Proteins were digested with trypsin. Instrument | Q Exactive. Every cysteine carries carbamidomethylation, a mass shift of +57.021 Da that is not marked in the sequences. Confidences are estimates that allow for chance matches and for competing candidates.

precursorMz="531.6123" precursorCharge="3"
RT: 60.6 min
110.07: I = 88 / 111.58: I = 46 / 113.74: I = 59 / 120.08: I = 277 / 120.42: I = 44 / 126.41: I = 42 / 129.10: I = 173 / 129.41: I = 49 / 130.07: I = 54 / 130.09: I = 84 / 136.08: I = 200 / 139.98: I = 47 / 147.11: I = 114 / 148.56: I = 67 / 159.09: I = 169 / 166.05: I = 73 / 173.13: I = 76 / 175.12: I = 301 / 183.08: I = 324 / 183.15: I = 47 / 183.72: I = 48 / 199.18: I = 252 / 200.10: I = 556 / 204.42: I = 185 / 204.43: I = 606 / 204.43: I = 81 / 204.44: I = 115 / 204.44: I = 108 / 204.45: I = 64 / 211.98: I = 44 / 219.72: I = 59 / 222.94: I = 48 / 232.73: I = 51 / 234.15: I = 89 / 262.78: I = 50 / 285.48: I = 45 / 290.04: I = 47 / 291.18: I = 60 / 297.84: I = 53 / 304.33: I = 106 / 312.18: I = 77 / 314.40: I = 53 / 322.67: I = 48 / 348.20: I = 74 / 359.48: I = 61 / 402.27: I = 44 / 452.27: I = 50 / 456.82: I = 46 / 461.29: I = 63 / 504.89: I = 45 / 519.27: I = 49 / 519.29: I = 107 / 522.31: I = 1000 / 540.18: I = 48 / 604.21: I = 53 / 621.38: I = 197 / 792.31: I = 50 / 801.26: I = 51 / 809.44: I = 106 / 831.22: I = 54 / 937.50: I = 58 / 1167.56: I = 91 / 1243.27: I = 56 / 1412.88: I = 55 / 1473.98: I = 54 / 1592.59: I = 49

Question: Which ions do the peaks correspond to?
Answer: y4 522.31, b2 200.10, b2-NH3 183.08, y1 175.12, y5 621.38, y7 809.44, y10 1167.56, imm(H) 110.07, y2 312.18, internal PLH 348.20, y8 937.50

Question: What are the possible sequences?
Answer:
  AQILDDQGMVPLHR [0.99]